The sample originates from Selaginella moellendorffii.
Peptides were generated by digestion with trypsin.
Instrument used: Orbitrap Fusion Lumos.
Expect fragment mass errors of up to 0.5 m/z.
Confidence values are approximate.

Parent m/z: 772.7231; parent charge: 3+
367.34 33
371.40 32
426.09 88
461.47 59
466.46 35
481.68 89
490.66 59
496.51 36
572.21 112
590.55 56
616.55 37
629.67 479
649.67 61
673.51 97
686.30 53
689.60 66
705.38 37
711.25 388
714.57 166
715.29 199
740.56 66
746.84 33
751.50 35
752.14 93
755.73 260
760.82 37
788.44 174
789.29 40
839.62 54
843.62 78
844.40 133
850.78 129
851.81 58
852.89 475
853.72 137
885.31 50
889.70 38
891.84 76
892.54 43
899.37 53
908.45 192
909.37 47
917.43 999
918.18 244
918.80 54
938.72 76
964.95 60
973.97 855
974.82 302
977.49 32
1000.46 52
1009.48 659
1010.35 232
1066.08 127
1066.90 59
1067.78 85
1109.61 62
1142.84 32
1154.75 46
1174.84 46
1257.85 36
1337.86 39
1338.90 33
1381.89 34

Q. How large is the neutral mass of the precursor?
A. 2315.147 Da, calculated as (m/z − 1.00728) × 3.

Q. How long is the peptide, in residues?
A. It has 20 residues.

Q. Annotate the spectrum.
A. {"y5": 616.55, "y7 2+ +PH": 426.09, "y9 2+ +YE": 572.21, "y10 2+ +D": 629.67, "y12 2+ +GL": 714.57, "y14 2+ +EM(ox)": 852.89, "y15 2+ +E": 917.43, "y16 2+ +L": 973.97, "y17 2+ +A": 1009.48, "b4": 371.40, "b15 2+ or y7": 850.78}

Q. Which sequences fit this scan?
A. VSIALEEM(ox)GLDYEPHTINIR (near certain)

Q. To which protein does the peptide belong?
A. Glutathione S-transferase (SELMODRAFT_177724, D8S378), residues 16 to 35; it is shared, with other genes numbering 2.

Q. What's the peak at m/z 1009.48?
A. At m/z 1009.48: y17 2+, corresponding to the last 17 residues (ALEEMGLDYEPHTINIR), charge 2+.

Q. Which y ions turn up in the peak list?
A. y5, y7, y9, y10, y12, y14, y15, y16 and y17.

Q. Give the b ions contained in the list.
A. b4.